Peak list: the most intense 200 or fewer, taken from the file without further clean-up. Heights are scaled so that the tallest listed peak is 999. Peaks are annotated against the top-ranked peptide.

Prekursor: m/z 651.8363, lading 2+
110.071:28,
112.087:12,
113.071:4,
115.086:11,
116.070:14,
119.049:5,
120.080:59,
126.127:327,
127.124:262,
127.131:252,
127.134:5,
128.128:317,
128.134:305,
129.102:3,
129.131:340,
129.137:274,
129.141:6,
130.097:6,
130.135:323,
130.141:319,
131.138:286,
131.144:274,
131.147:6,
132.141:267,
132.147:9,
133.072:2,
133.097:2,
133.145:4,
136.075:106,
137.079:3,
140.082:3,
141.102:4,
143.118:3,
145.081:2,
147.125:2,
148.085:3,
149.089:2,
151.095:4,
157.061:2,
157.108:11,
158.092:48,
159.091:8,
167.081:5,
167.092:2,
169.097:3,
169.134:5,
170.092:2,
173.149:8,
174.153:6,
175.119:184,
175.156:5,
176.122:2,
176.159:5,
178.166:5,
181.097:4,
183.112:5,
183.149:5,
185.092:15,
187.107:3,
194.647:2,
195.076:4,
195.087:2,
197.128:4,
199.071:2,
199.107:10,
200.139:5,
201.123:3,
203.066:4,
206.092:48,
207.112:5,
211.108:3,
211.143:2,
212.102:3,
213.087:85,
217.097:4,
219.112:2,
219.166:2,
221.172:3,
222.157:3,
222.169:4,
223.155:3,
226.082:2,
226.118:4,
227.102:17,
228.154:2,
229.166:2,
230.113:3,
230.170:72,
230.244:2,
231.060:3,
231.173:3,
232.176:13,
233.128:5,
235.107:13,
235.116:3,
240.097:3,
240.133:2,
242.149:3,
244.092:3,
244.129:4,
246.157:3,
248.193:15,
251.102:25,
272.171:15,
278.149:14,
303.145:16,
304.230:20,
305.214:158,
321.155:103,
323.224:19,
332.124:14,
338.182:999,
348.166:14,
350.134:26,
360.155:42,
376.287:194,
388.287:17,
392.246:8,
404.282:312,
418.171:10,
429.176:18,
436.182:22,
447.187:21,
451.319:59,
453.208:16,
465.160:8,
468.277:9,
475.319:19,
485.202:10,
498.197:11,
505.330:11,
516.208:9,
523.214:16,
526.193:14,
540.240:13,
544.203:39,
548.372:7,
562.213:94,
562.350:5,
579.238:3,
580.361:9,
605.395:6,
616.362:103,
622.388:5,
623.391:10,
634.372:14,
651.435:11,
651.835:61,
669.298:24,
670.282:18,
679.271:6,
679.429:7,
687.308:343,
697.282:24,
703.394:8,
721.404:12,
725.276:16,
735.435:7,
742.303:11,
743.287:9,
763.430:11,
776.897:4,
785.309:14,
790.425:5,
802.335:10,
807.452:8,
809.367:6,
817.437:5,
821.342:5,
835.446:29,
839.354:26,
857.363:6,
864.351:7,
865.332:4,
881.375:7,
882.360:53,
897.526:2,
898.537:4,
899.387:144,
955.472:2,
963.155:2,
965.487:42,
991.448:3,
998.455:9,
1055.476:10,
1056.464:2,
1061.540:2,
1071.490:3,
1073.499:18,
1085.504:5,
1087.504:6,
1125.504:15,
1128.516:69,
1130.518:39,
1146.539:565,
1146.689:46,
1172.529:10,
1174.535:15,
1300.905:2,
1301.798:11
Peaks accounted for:
- 175.119: y1
- 338.182: y2
- 453.208: y3
- 540.240: y4
- 687.308: y5
- 802.335: y6
- 899.387: y7
- 404.282: b1
- 616.362: b3
- 763.430: b4
- 965.487: b6
- 157.108: y1-18
- 158.092: y1-17
- 321.155: y2-17
- 436.182: y3-17
- 523.214: y4-17
- 669.298: y5-18
- 670.282: y5-17
- 785.309: y6-17
- 881.375: y7-18
- 882.360: y7-17
- 376.287: a1
- 735.435: a4
- 651.835: parent^2
- 185.092: int. PD-28
- 203.066: int. SD
- 207.112: int. FS-28
- 213.087: int. PD
- 217.097: int. FS-18
- 235.107: int. FS
- 332.124: int. DFS-18
- 350.134: int. DFS
- 360.155: int. PDF
- 447.187: int. PDFS
- 465.160: int. DFSD
- 562.213: int. PDFSD
- 725.276: int. PDFSDY
- 112.087: Imm-R-17
- 120.080: Imm-F
- 136.075: Imm-Y
- 305.214: whole tag
- 126.127: reporter
- 127.124: reporter
- 127.131: reporter
- 127.134: reporter
- 128.128: reporter
- 128.134: reporter
- 129.131: reporter
- 129.137: reporter
- 129.141: reporter
- 130.135: reporter
- 130.141: reporter
- 131.138: reporter
- 131.144: reporter
- 131.147: reporter
- 132.141: reporter
- 132.147: reporter
- 133.145: reporter
- 137.079: Imm-Y iso1
- 176.122: y1 iso1
Suggested sequence: (tmtpro)-VPDFSDYR
Posterior probability: 99%
Modified residues: a TMTpro tag on the N-terminus
Formula: C53[13C]7H88N12[15N]2O18
Theoretical neutral mass: 1301.6577 Da
Mass error: +0.3 ppm
Bonds covered: 7 of 7
Taxon: Mus musculus
Residues the ladder does not order: none

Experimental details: Organism of origin: Mus musculus. Sample details: material: chondrocytes; extract: total protein (unenriched); fraction: 01. The digesting enzyme was trypsin. Spectra from Orbitrap Fusion Lumos.